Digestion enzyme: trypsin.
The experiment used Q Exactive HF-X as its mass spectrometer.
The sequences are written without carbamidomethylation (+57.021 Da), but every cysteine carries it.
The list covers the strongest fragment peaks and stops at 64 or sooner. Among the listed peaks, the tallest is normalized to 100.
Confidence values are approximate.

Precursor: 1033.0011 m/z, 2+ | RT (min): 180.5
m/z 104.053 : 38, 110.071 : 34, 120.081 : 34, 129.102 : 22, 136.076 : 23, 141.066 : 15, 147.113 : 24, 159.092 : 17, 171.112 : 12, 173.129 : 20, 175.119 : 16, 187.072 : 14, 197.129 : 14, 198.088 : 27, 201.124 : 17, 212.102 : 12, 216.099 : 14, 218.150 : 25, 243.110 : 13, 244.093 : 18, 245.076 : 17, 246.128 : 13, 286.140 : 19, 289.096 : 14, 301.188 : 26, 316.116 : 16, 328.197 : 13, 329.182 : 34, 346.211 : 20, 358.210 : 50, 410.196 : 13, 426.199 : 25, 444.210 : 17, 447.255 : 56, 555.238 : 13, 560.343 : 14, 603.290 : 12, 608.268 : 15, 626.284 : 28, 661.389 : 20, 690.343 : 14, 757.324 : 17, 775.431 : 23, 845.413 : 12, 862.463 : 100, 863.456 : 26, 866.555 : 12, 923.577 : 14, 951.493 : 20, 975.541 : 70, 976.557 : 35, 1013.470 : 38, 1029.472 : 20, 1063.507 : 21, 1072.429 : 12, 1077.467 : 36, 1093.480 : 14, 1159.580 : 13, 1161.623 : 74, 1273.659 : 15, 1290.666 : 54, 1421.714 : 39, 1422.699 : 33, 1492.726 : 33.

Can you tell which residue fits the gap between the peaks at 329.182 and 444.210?
The step is 115.028; aspartate (D) has residue mass 115.027 and matches it.

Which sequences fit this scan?
GTGLDEAMEWLSNTLTQAK
How sure: 99%
Runners-up: -

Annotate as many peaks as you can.
147.113 [y1], 218.150 [y2], 346.211 [y3], 447.255 [y4], 560.343 [y5], 661.389 [y6], 775.431 [y7], 862.463 [y8], 975.541 [y9], 1161.623 [y10], 1290.666 [y11], 1421.714 [y12], 1492.726 [y13], 216.099 [b3], 329.182 [b4], 444.210 [b5], 129.102 [y1-H2O], 201.124 [y2-NH3], 328.197 [y3-H2O], 1273.659 [y11-NH3], 141.066 [b2-H2O], 198.088 [b3-H2O], 426.199 [b5-H2O], 555.238 [b6-H2O], 626.284 [b7-H2O], 757.324 [b8-H2O], 1072.429 [b10-H2O], 301.188 [a4], 171.112 [int. GL], 245.076 [int. DE], 286.140 [int. GLD], 316.116 [int. DEA], 104.053 [imm(M)], 159.092 [imm(W)]

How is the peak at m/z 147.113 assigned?
The peak at m/z 147.113 belongs to y1, i.e. the last residue (K), charge 1+.

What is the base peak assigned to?
m/z 862.463 = y8; the last 8 residues (SNTLTQAK), charge 1+.

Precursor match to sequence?
+2.1 ppm, based on a calculated m/z of 1032.9990.